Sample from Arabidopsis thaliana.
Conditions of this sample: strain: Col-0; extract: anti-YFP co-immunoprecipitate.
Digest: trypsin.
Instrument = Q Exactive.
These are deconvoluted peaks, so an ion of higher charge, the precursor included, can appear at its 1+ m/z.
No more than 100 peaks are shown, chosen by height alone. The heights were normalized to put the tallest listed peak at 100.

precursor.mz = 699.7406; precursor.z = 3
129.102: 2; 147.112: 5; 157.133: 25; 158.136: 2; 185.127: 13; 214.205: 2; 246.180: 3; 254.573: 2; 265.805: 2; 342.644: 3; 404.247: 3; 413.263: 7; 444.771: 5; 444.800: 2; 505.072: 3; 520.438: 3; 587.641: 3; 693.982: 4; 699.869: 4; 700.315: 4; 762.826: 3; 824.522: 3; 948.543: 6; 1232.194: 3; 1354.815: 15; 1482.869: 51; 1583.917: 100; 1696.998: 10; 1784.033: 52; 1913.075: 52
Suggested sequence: ALESLTGAVFQRPPLISAVK
Reliability: very high
Elemental formula: C96H161N25O27; Calculated monoisotopic mass: 2096.1994 Da; Explained intensity: 85%; Cleavages seen: 10 of 19; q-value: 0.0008
Fragment ions:
129.102 y_1-H2O
147.112 y_1
157.133 a_2
158.136 a_2+i
185.127 b_2
246.180 y_2
404.247 y_4
824.522 y_8
1354.815 y_12
1482.869 y_14
1583.917 y_15
1696.998 y_16
1784.033 y_17
1913.075 y_18